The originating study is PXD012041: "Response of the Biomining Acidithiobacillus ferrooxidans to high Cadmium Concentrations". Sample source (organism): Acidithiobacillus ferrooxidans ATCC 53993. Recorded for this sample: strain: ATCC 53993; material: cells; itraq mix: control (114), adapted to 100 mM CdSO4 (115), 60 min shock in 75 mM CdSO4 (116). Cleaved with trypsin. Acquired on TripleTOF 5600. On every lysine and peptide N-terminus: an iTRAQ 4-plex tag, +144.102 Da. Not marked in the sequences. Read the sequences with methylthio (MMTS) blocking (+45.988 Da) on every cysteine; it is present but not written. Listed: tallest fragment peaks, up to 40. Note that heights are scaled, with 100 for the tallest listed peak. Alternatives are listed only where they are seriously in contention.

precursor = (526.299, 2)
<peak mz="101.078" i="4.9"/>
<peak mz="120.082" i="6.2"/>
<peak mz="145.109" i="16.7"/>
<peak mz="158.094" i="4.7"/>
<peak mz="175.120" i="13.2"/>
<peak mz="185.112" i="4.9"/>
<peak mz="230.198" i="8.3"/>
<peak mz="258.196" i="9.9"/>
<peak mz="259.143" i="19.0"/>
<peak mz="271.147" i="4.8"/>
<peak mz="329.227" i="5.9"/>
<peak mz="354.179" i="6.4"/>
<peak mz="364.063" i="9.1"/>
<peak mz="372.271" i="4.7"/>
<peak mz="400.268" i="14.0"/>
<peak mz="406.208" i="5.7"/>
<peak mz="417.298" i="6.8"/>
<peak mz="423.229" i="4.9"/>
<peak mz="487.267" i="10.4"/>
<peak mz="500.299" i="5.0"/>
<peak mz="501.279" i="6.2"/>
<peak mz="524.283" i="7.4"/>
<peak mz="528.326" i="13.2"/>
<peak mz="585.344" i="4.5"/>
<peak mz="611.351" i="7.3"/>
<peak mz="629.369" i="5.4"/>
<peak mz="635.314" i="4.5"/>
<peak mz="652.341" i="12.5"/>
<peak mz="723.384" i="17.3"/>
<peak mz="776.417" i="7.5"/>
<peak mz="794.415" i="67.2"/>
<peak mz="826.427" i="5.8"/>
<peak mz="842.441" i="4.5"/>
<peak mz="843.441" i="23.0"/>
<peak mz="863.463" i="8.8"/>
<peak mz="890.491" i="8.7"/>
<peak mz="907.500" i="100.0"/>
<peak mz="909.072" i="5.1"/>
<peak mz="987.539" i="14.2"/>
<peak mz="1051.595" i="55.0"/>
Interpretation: LAAQTFTR, probability 99%
Modified residues: only the fixed ones; Monoisotopic mass: 1050.5944 Da; Matched intensity: 57%; Bond coverage: 6 of 7; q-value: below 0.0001; Source protein: Mercuric reductase (merA, P17239); Location: 530-537; Organism: Acidithiobacillus ferrooxidans; Precursor neutral mass: 1050.583 Da; Order taken from the database: F6-T7
Peaks accounted for: {"Imm-F": 120.082, "tag ion": 145.109, "y_1-NH3": 158.094, "y_1": 175.120, "a_1": 230.198, "b_1": 258.196, "y_2-NH3": 259.143, "b_2": 329.227, "a_3": 372.271, "b_3": 400.268, "y_3-NH3": 406.208, "y_3": 423.229, "y_4": 524.283, "b_4": 528.326, "b_5-H2O": 611.351, "b_5": 629.369, "y_5-NH3": 635.314, "y_5": 652.341, "y_6": 723.384, "y_7-H2O": 776.417, "y_7": 794.415, "precursor": 1051.595}